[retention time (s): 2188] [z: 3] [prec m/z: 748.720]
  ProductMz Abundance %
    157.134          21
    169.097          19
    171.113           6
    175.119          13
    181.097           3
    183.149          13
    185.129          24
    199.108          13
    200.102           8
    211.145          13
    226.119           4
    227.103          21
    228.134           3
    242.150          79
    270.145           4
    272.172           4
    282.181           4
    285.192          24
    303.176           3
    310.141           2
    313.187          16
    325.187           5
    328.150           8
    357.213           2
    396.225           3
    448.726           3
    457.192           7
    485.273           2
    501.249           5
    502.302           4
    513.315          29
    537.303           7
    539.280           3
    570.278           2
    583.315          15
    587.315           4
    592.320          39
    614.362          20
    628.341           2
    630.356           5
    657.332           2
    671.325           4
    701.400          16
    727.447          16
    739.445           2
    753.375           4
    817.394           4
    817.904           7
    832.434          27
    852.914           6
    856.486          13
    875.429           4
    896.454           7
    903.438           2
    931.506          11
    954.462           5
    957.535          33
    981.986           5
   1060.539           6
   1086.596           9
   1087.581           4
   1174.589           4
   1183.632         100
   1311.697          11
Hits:
1. APINVDKANFNEVMAQQNLK	almost certain
Mods: none
Molecular formula: C97H158N28O31S
Calculated monoisotopic mass: 2243.1369 Da
Explained intensity: 22%
Backbone bonds with an ion: 12 of 19
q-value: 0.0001
Protein match: Type VI secretion system-associated protein (MXAN_4807, Q1D305)
Protein's organism: Myxococcus xanthus
Neutral mass: 2243.138 Da
Order not fixed by the main ion series: A1-P2, K7-F10, Q17-K20
Peak assignments: 169.097 = b2; 282.181 = b3; 325.187 = int PIN; 357.213 = y3-NH3; 396.225 = b4; 485.273 = y4-NH3; 502.302 = y4; 539.280 = int PINVD; 592.320 = b6-H2O; 630.356 = y5; 657.332 = b12²⁺; 701.400 = y6; 817.904 = y14²⁺; 832.434 = y7; 875.429 = y15²⁺; 931.506 = y8; 981.986 = y17²⁺; 1060.539 = y9; 1174.589 = y10

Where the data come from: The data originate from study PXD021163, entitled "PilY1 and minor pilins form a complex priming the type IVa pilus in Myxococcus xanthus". organism=Myxococcus xanthus DK 1622. Sample details: strain: DK1622 derivative. Digest: trypsin. Spectra were acquired on Q Exactive.